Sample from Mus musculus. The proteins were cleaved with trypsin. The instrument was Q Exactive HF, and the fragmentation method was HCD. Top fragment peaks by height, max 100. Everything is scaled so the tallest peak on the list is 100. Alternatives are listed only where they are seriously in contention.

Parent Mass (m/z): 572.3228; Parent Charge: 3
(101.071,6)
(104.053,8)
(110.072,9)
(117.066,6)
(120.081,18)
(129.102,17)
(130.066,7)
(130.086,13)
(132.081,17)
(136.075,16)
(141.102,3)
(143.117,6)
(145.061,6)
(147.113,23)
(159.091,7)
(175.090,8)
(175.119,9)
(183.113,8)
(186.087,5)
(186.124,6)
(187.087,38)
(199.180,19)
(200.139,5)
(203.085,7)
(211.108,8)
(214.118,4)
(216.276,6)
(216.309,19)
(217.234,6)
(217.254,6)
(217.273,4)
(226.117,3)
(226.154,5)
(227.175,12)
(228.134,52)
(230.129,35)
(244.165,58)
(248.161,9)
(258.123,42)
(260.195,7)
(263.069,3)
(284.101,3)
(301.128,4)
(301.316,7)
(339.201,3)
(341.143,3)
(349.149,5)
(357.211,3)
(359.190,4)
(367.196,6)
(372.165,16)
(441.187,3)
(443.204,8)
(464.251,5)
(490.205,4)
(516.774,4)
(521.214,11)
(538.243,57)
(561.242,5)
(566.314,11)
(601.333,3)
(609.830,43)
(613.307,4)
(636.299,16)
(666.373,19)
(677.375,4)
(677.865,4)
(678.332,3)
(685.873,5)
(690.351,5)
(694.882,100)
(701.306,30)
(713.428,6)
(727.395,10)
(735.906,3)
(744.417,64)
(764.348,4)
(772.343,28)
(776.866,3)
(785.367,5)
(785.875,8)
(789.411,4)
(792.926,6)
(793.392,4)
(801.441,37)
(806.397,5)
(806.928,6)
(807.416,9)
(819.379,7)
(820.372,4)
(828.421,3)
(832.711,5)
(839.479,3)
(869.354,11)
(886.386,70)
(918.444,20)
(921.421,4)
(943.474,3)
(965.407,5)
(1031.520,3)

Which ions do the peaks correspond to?
175.119 = y1 | 690.351 = y7 | 566.314 = y11^2+ | 609.830 = y12^2+ | 666.373 = y13^2+ | 694.882 = y14^2+ | 744.417 = y15^2+ | 801.441 = y16^2+ | 228.134 = b2 | 685.873 = y14-18^2+ | 735.906 = y15-17^2+ | 792.926 = y16-17^2+ | 211.108 = b2-17 | 367.196 = b4-17 | 200.139 = a2 | 357.211 = internal VGLS | 101.071 = imm Q

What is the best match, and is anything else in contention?
INVGLSVSRVGSAAQTR - 0.99

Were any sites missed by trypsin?
Yes, 1: after R9.

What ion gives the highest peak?
That peak, m/z 694.882, is y14^2+: the last 14 residues (GLSVSRVGSAAQTR), charge 2+.

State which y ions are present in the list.
y1, y7, y11, y12, y13, y14, y15 and y16.